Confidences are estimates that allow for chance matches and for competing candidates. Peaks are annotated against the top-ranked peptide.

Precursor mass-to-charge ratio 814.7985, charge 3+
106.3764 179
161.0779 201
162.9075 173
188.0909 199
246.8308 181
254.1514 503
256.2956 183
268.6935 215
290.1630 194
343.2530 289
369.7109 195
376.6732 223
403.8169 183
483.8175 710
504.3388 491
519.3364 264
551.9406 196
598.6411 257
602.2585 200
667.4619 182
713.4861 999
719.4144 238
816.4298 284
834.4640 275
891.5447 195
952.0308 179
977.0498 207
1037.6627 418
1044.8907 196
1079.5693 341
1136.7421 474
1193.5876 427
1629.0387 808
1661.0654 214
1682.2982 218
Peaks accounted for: 504.3388 = y3+ +GAK(+229.16); 719.4144 = y5+ +NT; 834.4640 = y6+ +D; 1193.5876 = y9+ +NC(+71.04)A; 343.2530 = b1+ +(+229.16)-I; 713.4861 = b5+; 1037.6627 = b9+; 1136.7421 = b10+ +V; 816.4298 = y6-H2O+; 254.1514 = internal PVG
Leading candidate: (+229.16)-ISLGLPVGAVINC(+71.04)ADNTGAK(+229.16), probability 90%
Calculated mass: 2441.3718 Da; Share of listed intensity explained: 41%; From protein: Large ribosomal subunit protein uL14 (Rpl23, P62830); Location: 16-35; Residues whose order the peaks leave open: S2-L5, P6-A9, N12-A14, N16-T17, G18-K20

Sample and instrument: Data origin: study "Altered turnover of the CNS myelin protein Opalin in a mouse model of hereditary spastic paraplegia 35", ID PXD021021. Taxonomy: Mus musculus. Conditions of this sample: material: brain myelin; mixed conditions: wild type and FA2H knockout at 6, 13 and 17 months. The peptides come from proteins digested with trypsin. Mass spectrometer used: LTQ Orbitrap Velos. The peak lists were processed by MaxQuant, which moves fragments of known charge to their 1+ m/z.